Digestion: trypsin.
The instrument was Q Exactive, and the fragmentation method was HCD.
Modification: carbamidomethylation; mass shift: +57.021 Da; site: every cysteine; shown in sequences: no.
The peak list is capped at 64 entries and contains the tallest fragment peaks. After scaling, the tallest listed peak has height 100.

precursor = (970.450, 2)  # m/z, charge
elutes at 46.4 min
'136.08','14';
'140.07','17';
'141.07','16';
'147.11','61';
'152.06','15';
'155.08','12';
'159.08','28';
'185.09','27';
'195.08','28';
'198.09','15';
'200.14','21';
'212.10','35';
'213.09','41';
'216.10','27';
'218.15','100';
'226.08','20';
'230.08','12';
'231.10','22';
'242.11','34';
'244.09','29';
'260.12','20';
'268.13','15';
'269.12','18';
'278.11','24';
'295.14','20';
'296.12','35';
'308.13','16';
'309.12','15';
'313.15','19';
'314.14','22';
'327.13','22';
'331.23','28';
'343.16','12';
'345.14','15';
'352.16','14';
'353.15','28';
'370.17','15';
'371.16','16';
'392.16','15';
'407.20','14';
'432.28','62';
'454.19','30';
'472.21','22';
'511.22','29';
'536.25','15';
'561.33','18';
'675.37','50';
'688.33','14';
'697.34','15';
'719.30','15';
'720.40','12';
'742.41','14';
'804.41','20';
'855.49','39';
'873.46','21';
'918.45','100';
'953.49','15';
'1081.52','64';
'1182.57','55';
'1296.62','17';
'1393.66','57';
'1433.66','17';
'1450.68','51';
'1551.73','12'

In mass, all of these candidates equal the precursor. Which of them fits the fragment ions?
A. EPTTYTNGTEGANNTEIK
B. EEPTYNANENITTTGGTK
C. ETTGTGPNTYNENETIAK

Answer: C

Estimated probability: 99%
Assignments:
136.08  imm(Y)
141.07  internal TG-H2O
147.11  y1
155.08  internal GP
159.08  internal TG
198.09  internal NT-H2O
200.14  y2-H2O
212.10  internal PN
213.09  b2-H2O
216.10  internal NT
218.15  y2
226.08  internal NE-H2O
231.10  b2
242.11  internal TTG-H2O
244.09  internal NE
260.12  internal TTG
269.12  internal GPN
278.11  internal YN
295.14  internal PNT-H2O
313.15  internal PNT
314.14  b3-H2O
327.13  internal NET-H2O
331.23  y3
345.14  internal NET
370.17  internal TGPN
371.16  b4-H2O
432.28  y4
472.21  b5-H2O
561.33  y5
675.37  y6
688.33  y12-H2O++
697.34  y12++
719.30  internal PNTYNE
804.41  y7
918.45  y8
1081.52  y9
1182.57  y10
1296.62  y11
1393.66  y12
1433.66  y13-NH3
1450.68  y13
1551.73  y14